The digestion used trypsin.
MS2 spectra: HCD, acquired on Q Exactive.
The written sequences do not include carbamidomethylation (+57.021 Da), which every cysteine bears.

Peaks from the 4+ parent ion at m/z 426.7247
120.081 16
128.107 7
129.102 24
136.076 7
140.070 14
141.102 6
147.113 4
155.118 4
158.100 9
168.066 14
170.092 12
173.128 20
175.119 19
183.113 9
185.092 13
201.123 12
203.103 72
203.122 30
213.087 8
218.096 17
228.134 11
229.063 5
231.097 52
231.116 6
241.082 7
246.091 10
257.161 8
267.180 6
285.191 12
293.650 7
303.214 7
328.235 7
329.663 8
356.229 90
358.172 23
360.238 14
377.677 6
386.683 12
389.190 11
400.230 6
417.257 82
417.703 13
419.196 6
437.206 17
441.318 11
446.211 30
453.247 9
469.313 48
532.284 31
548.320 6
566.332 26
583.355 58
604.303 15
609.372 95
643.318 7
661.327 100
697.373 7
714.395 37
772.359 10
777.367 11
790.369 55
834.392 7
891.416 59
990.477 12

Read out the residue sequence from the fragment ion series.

The precursor, m/z 426.7247 with charge state 4+, has neutral mass 1702.870 Da.

For the y series, read from the C-terminus and start from water plus a proton (19.018):
y1 175.119: +156.101 = R
y 417.257: +242.138 = perhaps E + L/I, or K + N (order unknown)
y 532.284: +115.027 = D
y 661.327: +129.043 = E
y 790.369: +129.042 = E
y 891.416: +101.047 = T
y 990.477: +99.061 = V
The whole peptide (MH+) lies 713.40 above the last y ion, matching residues not identified by this step

b series, read from the N-terminus, starting from a proton (1.007):
b 285.191: +284.184 = perhaps K + R (order unknown)
b 356.229: +71.038 = A
b 469.313: +113.084 = L/I
b 583.355: +114.042 = N
b 714.395: +131.040 = M

Together the steps give [284.184]ALNMVTEED[242.138]R, with each open stretch written as its mass. Read L as L or I.

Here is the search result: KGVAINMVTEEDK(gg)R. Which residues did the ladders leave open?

- KGV: calculated 284.185, observed 284.184
- K(gg): calculated 242.138, observed 242.138
Whole peptide: calculated 1702.867 Da, measured 1702.870.

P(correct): 0.99
Ions assigned: 173.128 -> internal VT-CO; 175.119 -> y1; 183.113 -> internal VT-H2O; 201.123 -> internal VT; 203.103 -> internal TE-CO; 203.122 -> internal MV-CO; 213.087 -> internal TE-H2O; 218.096 -> internal NM-CO; 228.134 -> internal IN; 231.097 -> internal TE; 231.116 -> internal MV; 246.091 -> internal NM; 267.180 -> b3-H2O; 285.191 -> b3; 328.235 -> a4; 356.229 -> b4; 358.172 -> internal DK(gg); 386.683 -> y5-H2O^2; 400.230 -> y2-NH3; 417.257 -> y2; 437.206 -> y6-H2O^2; 441.318 -> a5; 446.211 -> y6^2; 469.313 -> b5; 532.284 -> y3; 566.332 -> b6-NH3; 583.355 -> b6; 643.318 -> y4-H2O; 661.327 -> y4; 697.373 -> b7-NH3; 714.395 -> b7; 772.359 -> y5-H2O; 790.369 -> y5; 891.416 -> y6; 990.477 -> y7